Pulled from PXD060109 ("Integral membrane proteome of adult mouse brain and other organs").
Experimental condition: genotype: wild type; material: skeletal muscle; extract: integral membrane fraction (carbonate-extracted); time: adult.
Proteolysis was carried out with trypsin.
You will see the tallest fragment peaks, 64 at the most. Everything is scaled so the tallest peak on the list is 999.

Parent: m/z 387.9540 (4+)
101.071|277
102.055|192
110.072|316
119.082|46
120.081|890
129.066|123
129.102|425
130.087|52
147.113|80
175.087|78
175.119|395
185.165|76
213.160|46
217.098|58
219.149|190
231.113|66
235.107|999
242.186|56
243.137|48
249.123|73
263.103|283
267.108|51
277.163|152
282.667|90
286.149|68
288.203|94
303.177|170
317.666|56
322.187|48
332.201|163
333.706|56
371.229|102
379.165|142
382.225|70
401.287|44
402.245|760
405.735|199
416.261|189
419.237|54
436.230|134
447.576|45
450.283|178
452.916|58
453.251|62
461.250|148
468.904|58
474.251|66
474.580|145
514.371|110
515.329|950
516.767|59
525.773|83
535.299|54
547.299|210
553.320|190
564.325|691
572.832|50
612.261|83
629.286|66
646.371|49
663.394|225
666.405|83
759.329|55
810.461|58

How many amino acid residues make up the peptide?
13 amino acid residues.

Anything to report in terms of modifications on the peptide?
Yep: oxidation on M3.

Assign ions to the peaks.
101.071 = a2, 102.055 = Imm-E, 110.072 = Imm-H, 129.066 = b2, 175.119 = y1, 277.163 = y4(2+), 288.203 = y2, 333.706 = y5(2+), 382.225 = y9(3+), 416.261 = y3, 474.251 = y11(3+), 553.320 = y4, 564.325 = y9-NH3(2+), 572.832 = y9(2+), 666.405 = y5

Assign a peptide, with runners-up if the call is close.
GAM[Oxidation]EHELVLHQLR
How sure: high

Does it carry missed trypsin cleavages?
None present.

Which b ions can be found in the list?
b2.

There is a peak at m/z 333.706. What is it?
The annotation at m/z 333.706 is y5(2+), which stands for the last 5 residues (LHQLR), charge 2+.

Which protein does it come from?
Myosin-2 (Myh2, G3UW82), residues 689 to 701 (shared; other genes: 3).